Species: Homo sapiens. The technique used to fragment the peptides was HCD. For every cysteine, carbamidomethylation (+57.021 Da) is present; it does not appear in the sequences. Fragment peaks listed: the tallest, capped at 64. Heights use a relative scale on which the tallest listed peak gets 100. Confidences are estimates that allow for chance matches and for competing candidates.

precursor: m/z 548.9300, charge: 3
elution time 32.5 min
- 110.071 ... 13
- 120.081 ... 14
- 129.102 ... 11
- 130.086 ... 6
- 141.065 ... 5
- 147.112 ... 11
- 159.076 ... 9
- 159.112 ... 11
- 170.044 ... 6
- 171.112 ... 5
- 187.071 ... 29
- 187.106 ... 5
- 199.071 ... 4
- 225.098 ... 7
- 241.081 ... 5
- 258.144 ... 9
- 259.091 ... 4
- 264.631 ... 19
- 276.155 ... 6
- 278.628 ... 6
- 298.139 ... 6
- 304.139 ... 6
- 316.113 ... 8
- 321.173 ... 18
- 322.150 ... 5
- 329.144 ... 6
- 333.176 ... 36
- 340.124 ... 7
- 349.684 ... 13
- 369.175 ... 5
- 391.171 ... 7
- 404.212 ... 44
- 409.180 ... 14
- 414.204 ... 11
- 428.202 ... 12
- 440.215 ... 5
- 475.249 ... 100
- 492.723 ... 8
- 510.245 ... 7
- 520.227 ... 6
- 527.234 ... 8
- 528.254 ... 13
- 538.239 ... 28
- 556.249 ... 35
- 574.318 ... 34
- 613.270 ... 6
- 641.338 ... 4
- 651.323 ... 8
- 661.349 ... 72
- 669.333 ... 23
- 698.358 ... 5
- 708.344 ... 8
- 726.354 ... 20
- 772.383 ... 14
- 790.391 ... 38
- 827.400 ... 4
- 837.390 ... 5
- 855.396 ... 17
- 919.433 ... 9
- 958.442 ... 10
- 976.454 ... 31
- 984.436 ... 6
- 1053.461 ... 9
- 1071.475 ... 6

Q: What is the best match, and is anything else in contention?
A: {"PSHSFIGEESVAAGEK": "99%"}

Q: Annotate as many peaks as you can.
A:
475.249  y5
661.349  y7
404.212  y4
790.391  y8
333.176  y3
556.249  b5
574.318  y6
976.454  y10
187.071  internal-GE
538.239  b5-H2O
669.333  b6
726.354  b7
855.396  b8
772.383  y8-H2O
120.081  imm. F
409.180  b4
110.071  imm. H
528.254  a5
428.202  b8++
159.112  internal-SV-CO
147.112  y1
129.102  y1-H2O
958.442  y10-H2O
159.076  internal-GE-CO
919.433  y9
258.144  y2-H2O
1053.461  b10-H2O
527.234  b10-H2O++
651.323  b6-H2O
316.113  internal-GEE
708.344  b7-H2O
492.723  b9++
225.098  internal-SH
391.171  b4-H2O
984.436  b9
130.086  y1-NH3
1071.475  b10
329.144  internal-AAGE
278.628  b5++
276.155  y2
304.139  b3-H2O
698.358  a7
187.106  internal-SV
837.390  b8-H2O
171.112  internal-IG
322.150  b3
241.081  internal-EE-H2O
641.338  a6
259.091  internal-EE
827.400  a8

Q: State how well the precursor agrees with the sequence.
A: Error -6.6 ppm vs. calculated m/z 548.9336.

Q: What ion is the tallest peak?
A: What appears at m/z 475.249 is y5, namely the last 5 residues (AAGEK), charge 1+.

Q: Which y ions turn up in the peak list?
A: y1, y2, y3, y4, y5, y6, y7, y8, y9 and y10.

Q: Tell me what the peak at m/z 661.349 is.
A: Ion y7 is the peak at m/z 661.349: the last 7 residues (SVAAGEK), charge 1+.